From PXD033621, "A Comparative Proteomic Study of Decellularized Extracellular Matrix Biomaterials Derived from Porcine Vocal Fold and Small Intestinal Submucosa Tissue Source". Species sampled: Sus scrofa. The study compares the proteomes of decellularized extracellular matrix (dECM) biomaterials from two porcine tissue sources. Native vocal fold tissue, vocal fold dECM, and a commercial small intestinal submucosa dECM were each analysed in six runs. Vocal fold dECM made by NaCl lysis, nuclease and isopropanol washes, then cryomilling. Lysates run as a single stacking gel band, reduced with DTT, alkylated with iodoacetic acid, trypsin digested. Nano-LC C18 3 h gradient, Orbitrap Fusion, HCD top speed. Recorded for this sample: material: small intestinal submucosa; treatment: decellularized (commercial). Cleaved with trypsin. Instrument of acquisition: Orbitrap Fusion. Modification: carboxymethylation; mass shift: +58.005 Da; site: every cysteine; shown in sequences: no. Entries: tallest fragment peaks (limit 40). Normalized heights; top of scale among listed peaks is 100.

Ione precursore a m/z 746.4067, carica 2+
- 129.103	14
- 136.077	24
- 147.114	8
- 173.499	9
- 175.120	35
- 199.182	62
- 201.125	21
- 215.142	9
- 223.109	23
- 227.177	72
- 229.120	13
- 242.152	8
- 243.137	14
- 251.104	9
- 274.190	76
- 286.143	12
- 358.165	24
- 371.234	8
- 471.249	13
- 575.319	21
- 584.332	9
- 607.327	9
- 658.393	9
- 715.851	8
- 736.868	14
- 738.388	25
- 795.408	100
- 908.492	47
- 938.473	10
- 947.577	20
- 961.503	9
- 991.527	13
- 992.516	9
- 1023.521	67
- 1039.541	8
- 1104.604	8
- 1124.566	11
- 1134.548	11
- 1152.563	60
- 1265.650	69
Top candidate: ILLEDLGYSVDVR (confidence 99%)
Mods: none; Molecular formula: C67H110N16O22; Calculated monoisotopic mass: 1490.7981 Da; Error: +0.5 ppm; Cleavages seen: 9 of 12; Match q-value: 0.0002; Measured neutral mass: 1490.799 Da; Residues the ladder does not order: S9-D11
Peak identities: {"136.08": "imm. Y", "175.12": "y1", "199.18": "a2", "201.13": "internal DL-28", "215.14": "internal LE-28", "223.11": "internal YS-28", "227.18": "b2", "229.12": "internal DL", "243.14": "internal LE", "251.10": "internal YS", "274.19": "y2", "286.14": "internal DLG", "358.17": "internal LED", "471.25": "internal LLED", "575.32": "y5", "584.33": "b5", "738.39": "y6", "795.41": "y7", "908.49": "y8", "1023.52": "y9", "1134.55": "y10-18", "1152.56": "y10", "1265.65": "y11"}